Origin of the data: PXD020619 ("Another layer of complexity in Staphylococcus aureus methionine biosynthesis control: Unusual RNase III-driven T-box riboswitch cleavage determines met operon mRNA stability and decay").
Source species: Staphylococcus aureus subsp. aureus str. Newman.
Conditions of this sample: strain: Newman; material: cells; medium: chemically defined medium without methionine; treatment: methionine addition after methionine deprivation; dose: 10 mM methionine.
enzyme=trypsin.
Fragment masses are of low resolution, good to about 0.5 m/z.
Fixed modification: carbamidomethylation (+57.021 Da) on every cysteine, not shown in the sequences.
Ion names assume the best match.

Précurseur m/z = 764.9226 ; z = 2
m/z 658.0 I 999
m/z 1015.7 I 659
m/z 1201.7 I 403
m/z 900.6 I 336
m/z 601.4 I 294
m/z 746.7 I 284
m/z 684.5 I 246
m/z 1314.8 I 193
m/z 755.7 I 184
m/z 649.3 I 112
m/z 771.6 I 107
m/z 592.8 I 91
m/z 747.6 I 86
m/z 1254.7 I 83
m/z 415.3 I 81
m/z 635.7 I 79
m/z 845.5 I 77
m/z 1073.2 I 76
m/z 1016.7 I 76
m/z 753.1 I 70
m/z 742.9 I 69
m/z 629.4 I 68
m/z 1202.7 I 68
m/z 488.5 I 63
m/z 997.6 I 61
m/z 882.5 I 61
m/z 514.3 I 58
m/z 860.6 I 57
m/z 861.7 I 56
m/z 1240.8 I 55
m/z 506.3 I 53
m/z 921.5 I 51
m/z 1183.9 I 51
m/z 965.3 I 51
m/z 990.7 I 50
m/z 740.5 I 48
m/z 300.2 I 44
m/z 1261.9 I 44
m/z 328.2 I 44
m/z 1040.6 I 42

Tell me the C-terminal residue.
It is lysine (K).

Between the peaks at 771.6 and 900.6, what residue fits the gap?
The spacing comes out at 129.0. That corresponds to glutamate (E), residue mass 129.0.

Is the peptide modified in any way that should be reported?
None.

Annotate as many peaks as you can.
  300.2 a_3
  328.2 b_3
  488.5 y_4
  514.3 b_4
  601.4 a_5 or y_10^2
  629.4 b_5
  658.0 y_11^2
  684.5 y_6
  740.5 b_6-H2O
  755.7 p-H2O^2
  771.6 y_7
  845.5 b_7
  882.5 y_8-H2O
  900.6 y_8
  997.6 y_9-H2O
  1015.7 y_9
  1016.7 y_9+i
  1201.7 y_10
  1202.7 y_10+i
  1254.7 b_11
  1314.8 y_11

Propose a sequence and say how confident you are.
TILWDESPVNVKK (secure)

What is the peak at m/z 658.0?
Assignment for m/z 658.0: y_11^2, i.e. the last 11 residues (LWDESPVNVKK), charge 2+.

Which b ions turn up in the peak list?
b3, b4, b5, b7 and b11.

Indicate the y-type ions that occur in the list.
y4, y6, y7, y8, y9, y10 and y11.

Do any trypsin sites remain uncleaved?
The sequence shows 1: after K12.